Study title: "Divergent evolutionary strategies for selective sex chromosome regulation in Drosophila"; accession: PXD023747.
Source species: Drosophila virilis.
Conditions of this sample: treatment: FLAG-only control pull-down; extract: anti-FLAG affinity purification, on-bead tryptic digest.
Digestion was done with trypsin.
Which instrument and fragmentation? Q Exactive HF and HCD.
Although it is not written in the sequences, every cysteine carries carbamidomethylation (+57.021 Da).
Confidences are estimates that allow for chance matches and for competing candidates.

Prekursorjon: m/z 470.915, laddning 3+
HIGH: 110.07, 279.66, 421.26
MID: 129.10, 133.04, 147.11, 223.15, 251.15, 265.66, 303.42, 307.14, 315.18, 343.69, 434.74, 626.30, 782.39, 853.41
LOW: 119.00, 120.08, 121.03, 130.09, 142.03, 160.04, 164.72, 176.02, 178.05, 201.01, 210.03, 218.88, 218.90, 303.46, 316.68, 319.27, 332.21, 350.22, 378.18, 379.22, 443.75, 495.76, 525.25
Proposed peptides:
  HLVAHAGVTFACK: 0.99
Formula: C63H99N19O16S
Share of listed intensity explained: 79%
Cleavages seen: 11 of 12
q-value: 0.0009
From protein: Uncharacterized protein (Dvir\GJ22643, B4LZT7)
Position in protein: 583-595
Measured neutral mass: 1409.723 Da
Fragment annotation: Imm-H 110.07, Imm-F 120.08, y(1)-H2O 129.10, y(1)-NH3 130.09, Imm-C(cam) 133.04, y(1) 147.11, a(2) 223.15, b(2) 251.15, b(5)(2+) 279.66, y(2) 307.14, b(6)(2+) 315.18, b(3)-H2O 332.21, b(7)(2+) 343.69, b(3) 350.22, y(3) 378.18, b(4) 421.26, b(9)-H2O(2+) 434.74, b(9)(2+) 443.75, y(4) 525.25, y(5) 626.30, y(7) 782.39, y(8) 853.41